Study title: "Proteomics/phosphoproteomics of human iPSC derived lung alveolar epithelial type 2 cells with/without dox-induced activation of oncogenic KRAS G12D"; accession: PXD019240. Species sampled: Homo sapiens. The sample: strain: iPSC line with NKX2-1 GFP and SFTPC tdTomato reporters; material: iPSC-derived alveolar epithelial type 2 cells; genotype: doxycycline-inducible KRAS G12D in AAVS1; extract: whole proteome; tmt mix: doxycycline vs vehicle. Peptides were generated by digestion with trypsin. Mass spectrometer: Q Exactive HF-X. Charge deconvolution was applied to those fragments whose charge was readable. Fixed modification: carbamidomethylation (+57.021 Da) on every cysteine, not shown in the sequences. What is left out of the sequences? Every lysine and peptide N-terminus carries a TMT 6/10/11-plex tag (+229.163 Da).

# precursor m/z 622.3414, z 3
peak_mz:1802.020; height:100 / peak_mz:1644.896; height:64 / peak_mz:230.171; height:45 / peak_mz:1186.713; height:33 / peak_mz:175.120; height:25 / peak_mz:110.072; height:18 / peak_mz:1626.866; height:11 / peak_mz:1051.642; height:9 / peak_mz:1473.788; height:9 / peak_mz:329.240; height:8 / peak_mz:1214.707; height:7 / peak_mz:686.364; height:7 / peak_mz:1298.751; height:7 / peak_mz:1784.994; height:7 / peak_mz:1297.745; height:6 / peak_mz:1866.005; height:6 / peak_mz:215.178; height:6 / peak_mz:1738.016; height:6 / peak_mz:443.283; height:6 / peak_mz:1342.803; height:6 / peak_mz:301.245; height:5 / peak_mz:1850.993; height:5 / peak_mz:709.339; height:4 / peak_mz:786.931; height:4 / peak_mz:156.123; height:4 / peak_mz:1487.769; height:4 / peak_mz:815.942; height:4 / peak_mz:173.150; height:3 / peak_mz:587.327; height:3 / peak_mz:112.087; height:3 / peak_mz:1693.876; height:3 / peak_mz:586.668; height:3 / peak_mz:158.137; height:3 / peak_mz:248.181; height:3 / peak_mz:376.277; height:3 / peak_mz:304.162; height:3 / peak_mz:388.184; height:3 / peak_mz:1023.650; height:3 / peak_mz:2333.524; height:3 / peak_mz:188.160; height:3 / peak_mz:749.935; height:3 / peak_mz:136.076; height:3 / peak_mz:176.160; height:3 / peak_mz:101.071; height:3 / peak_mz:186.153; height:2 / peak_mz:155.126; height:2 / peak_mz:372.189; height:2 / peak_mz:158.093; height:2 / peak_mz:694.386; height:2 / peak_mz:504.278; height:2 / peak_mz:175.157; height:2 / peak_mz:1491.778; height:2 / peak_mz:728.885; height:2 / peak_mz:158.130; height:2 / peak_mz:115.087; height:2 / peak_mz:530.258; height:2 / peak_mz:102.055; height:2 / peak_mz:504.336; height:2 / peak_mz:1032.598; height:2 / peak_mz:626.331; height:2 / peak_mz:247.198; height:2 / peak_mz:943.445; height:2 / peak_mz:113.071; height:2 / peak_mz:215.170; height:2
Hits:
  VNHNKYM[Oxidation]VTER [almost certain, 99%]
Formula: C75[13C]8H135N21[15N]2O23S
Monoisotopic mass: 1864.0031 Da
Mass error: -0.4 ppm
Bond coverage: 8 of 10
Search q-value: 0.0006
Species: Homo sapiens
Order not fixed by the main ion series: H3-N4, V8-T9
Explained peaks: {"175.120": "y1", "304.162": "y2", "504.278": "y4", "329.240": "b1", "443.283": "b2", "694.386": "b4", "1051.642": "b5", "1214.707": "b6", "158.093": "y1-NH3", "388.184": "y3-NH3", "1297.745": "b7-CH4SO", "301.245": "a1", "1023.650": "a5", "1186.713": "a6", "102.055": "imm(E)", "110.072": "imm(H)", "112.087": "imm(R-NH3)", "136.076": "imm(Y)", "230.171": "cleaved tag", "1298.751": "b7-CH4SO 13C"}